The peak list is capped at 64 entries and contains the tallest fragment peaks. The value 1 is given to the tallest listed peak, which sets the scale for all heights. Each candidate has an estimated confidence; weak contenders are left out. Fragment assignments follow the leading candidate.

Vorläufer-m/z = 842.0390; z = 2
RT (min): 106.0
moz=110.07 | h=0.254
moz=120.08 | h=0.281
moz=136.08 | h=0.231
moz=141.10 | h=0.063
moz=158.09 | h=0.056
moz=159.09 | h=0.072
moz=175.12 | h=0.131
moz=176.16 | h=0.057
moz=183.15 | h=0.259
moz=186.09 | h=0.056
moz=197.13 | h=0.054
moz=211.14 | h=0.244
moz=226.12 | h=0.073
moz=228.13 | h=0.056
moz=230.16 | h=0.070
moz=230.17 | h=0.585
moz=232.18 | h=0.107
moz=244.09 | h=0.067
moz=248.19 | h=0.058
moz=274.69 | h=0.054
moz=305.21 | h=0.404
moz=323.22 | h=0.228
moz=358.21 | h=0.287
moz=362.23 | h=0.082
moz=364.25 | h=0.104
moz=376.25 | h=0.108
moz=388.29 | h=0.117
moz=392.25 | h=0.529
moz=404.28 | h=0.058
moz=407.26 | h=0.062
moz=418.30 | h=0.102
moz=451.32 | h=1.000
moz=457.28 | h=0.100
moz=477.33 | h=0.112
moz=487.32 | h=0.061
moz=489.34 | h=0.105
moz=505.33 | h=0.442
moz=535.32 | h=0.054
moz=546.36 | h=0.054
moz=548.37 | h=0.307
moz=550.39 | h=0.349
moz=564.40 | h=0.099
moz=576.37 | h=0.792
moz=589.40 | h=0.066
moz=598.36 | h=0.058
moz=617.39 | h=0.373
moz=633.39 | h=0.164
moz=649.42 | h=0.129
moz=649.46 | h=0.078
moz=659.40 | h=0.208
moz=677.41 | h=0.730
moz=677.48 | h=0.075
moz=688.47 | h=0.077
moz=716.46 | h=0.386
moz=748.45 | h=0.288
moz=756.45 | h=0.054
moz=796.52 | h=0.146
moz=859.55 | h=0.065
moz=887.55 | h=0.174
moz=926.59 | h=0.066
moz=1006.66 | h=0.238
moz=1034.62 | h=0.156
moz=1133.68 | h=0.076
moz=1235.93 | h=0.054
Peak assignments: 120.08: Imm-F | 183.15: int PI-CO | 211.14: int PI | 305.21: whole tag | 358.21: int PIF | 364.25: a1 | 392.25: b1 | 451.32: y1 | 457.28: int PIFV | 477.33: a2 | 487.32: b2-H2O | 505.33: b2 | 548.37: a3 | 550.39: y2 | 576.37: b3 | 649.42: a4 | 649.46: y3 | 659.40: b4-H2O | 677.41: b4 | 756.45: b5-H2O | 796.52: y4 | 859.55: a6 | 887.55: b6 | 1006.66: y6 | 1034.62: b7 | 1133.68: b8
Leading candidate: [TMTpro]-SLATPIFVVK[TMTpro] [firm, 99%]
Modifications: a TMTpro tag on the N-terminus and a TMTpro tag on K10; Chemical formula: C68[13C]14H137N13[15N]4O19; Theoretical neutral mass: 1682.0628 Da; Intensity explained: 61%; Bonds covered: 8 of 9; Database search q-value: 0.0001; Protein match: Villin-like protein (Vill, Q91YD6); Protein positions: 682-691; Protein's organism: Mus musculus; Neutral mass: 1682.063 Da; Residues whose order the peaks leave open: P5-I6

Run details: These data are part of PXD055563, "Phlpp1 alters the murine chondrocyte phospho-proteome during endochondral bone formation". The specimen is from Mus musculus. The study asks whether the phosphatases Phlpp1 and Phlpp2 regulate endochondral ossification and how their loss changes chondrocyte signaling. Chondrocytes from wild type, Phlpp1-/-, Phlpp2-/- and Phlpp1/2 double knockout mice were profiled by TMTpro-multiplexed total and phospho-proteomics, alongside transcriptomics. Conditions of this sample: material: chondrocytes; extract: total protein (unenriched); fraction: 11. The proteins underwent trypsin digestion. Acquisition instrument: Orbitrap Fusion Lumos.